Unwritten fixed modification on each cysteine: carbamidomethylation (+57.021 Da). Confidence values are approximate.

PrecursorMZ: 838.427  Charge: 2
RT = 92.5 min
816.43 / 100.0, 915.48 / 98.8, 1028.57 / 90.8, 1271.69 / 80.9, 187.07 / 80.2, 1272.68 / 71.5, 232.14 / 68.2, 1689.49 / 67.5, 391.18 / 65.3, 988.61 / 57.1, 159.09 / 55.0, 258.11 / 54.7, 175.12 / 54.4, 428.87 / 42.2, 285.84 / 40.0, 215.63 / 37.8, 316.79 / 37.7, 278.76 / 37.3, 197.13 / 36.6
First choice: DAAFGWLVLEVQDGR (0.99)
Formula: C76H114N20O23
Calculated monoisotopic mass: 1674.8366 Da
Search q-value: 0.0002
Protein match: Uncharacterized protein (MMYC01_200092, A0A150ASM1)
Location: 370-384
Taxon: Madurella mycetomatis
Residues the ladder does not order: D1-A2, G5-W6, L7-V8, L9-D13
Labelled peaks: y_1 175.12, y_2 232.14, y_7 816.43, y_9 1028.57, y_11 1271.69, b_2 187.07, b_3 258.11, int. FGW 391.18, imm(W) 159.09

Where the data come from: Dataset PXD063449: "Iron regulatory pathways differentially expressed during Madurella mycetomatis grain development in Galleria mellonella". This one is from Madurella mycetomatis. Digestion of the proteins employed trypsin. Spectra were recorded on Q Exactive using HCD fragmentation.